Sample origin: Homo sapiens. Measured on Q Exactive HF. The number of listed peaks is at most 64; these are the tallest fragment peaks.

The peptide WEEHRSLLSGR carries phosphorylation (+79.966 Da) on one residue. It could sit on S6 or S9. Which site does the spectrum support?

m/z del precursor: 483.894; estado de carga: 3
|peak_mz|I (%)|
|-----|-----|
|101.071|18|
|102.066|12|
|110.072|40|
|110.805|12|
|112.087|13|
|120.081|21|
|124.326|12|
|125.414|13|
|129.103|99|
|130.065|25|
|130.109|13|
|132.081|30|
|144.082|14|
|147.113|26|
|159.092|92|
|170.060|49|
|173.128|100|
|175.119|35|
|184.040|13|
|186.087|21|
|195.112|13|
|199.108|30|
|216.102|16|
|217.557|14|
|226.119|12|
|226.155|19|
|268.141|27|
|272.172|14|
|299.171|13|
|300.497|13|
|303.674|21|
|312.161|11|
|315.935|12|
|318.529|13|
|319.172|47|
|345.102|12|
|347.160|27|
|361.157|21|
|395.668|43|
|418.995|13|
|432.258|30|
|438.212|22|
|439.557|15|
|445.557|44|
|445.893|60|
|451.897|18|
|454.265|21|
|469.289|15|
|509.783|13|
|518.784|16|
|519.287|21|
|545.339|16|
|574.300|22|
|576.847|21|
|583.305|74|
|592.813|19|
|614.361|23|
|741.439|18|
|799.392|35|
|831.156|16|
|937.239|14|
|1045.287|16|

Checked against y3 at 319.172, y4 at 432.258 and y5 at 545.339: S6 fits, no fit for S9. The peptide is WEEHRS[Phospho]LLSGR, with the modification on S6.

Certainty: confident
Peak annotations: 175.119 -> y1 | 319.172 -> y3 | 432.258 -> y4 | 545.339 -> y5 | 614.361 -> y6-H3PO4 | 454.265 -> y8-H3PO4++ | 518.784 -> y9-H3PO4++ | 583.305 -> y10-H3PO4++ | 361.157 -> b5-NH3++ | 110.072 -> imm(H) | 112.087 -> imm(R-NH3) | 159.092 -> imm(W)